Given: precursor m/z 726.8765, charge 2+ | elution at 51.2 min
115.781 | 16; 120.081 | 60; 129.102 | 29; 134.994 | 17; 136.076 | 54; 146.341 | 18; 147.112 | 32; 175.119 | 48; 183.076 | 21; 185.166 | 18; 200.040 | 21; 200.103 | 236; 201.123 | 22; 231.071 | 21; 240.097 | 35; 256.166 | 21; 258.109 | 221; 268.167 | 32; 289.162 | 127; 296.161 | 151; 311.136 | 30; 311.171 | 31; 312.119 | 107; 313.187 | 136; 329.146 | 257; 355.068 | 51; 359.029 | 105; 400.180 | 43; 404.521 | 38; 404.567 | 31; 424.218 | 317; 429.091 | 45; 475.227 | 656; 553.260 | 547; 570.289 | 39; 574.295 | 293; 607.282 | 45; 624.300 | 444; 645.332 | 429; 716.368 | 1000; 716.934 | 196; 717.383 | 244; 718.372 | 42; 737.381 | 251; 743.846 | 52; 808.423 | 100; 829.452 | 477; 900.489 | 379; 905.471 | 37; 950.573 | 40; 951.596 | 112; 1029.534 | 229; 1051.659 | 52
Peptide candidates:
1. [Gln->pyro-Glu]-QLAQEAIAAVGEGGR (99%)
Modifications: cyclisation to pyroglutamate on the N-terminus | Calculated monoisotopic mass: 1451.7369 Da | Error: +1.1 ppm | Matched intensity: 81% | Cleavages seen: 10 of 14 | Protein match: EEF1A lysine methyltransferase 1 (EEF1AKMT1, Q8WVE0) | Organism: Homo sapiens | Neutral mass: 1451.738 Da | Order not fixed by the main ion series: Q1-A3, G11-E12
Interpreted peaks:
175.119  y1
289.162  y3
475.227  y5
574.295  y6
645.332  y7
716.368  y8
829.452  y9
900.489  y10
1029.534  y11
296.161  b3
424.218  b4
553.260  b5
624.300  b6
737.381  b7
808.423  b8
570.289  y12-H2O++
268.167  a3
200.103  internal AQ
240.097  internal QE-H2O
256.166  internal AIA
258.109  internal QE
311.136  internal AQE-H2O
313.187  internal LAQ
329.146  internal AQE
400.180  internal AQEA

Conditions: Biological source: Homo sapiens. Ion dissociation was performed by HCD.